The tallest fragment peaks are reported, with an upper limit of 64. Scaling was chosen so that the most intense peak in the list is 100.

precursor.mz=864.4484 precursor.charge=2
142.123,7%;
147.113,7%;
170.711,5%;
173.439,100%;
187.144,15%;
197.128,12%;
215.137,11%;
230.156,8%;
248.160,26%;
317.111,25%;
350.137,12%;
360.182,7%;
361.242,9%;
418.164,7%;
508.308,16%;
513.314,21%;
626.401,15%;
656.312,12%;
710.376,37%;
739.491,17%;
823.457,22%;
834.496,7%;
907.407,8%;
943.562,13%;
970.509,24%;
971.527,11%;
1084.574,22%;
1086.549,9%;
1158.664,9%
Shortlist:
* LTSNDLNFISDFITK 99%
PTMs: none
Calculated mass: 1726.8778 Da
Precursor mass error: +2.6 ppm
Explained intensity: 48%
Backbone bonds with an ion: 9 of 14
Protein: Serine/threonine protein kinase (HMPREF0397_2114, D5RFX9)
Position in protein: 280-294
Precursor neutral mass: 1726.882 Da
Order not fixed by the main ion series: L1-T2, S3-L6, S10-D11
Peak labels:
m/z 710.376: y(6)
m/z 248.160: y(2)
m/z 317.111: int SND
m/z 970.509: y(8)
m/z 823.457: y(7)
m/z 1084.574: y(9)
m/z 508.308: y(4)
m/z 187.144: a(2)
m/z 197.128: b(2)-H2O
m/z 350.137: int SDF
m/z 215.137: b(2)
m/z 361.242: y(3)
m/z 147.113: y(1)

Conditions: The sample was obtained from Fusobacterium nucleatum subsp. nucleatum ATCC 23726. Sample conditions: strain: ATCC 23726. Digestion enzyme: trypsin. Spectra were recorded on Orbitrap Fusion using HCD fragmentation.